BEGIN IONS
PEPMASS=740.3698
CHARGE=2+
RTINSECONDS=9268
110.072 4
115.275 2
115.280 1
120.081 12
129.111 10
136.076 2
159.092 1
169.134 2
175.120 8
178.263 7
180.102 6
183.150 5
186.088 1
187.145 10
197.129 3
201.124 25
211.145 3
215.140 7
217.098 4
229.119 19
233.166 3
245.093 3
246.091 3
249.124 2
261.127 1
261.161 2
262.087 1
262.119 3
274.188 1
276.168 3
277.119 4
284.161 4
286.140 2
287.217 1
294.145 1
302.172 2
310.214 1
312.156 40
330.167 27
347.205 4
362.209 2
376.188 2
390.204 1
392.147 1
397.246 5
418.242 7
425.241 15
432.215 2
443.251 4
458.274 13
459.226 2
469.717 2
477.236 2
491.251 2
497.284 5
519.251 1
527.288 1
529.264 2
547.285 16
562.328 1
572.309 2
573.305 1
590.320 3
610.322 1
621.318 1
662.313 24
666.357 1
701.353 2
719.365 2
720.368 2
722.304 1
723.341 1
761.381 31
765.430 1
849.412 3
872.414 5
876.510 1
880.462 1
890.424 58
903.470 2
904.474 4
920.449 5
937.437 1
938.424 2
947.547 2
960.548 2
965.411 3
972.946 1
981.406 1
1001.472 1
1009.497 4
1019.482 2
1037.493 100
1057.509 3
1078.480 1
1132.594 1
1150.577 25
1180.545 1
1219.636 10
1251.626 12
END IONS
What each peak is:
mz,ion
1037.493,y9
890.424,y8
312.156,b3-18
761.381,y7
330.167,b3
1150.577,y10
201.124,a2
662.313,y6
229.119,b2
547.285,y5
425.241,b4-18
120.081,imm F
1251.626,y11
187.145,int. LT-28
175.120,y1
418.242,y4
215.140,int. LT
872.414,y8-18
347.205,y3
277.119,int. FE
443.251,b4
197.129,int. LT-18
276.168,y2
233.166,int. LF-28
590.320,b5
362.209,int. TLF
1019.482,y9-18
302.172,a3
572.309,b5-18
249.124,int. FE-28
261.161,int. LF
376.188,int. FEV
701.353,b6-18
491.251,int. TLFE
719.365,b6
390.204,int. LFE
562.328,a5
519.251,y9(2+)
Sequence: DLTLFEVDEAATR (near certain, 99%)
PTMs: none; Elemental formula: C64H102N16O24; Theoretical neutral mass: 1478.7253 Da; Explained intensity: 74%; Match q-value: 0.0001; Source protein: Cell division protein FtsZ (ftsZ, Q2K6C8); Position in protein: 241-253; Organism: Rhizobium etli
Apparently also in the isolation window: FNPLIC(cam)HMADLEMAEQHAEFDPVSR (4+, m/z 740.09): b2 262.119, y4 458.274, y5 573.305, y6 720.368, y7 849.412, y8 920.449, y9 1057.509

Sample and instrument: Sample species: Rhizobium etli CFN 42. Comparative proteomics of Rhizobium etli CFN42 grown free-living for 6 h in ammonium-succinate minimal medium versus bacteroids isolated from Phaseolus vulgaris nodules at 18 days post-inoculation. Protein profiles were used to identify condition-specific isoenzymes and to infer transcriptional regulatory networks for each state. Experimental condition: strain: CFN42; material: free-living cells; setting: free-living culture; time: 6 h growth; medium: minimal medium with ammonium chloride and succinate. The digesting enzyme was trypsin. Instrument: LTQ, HCD.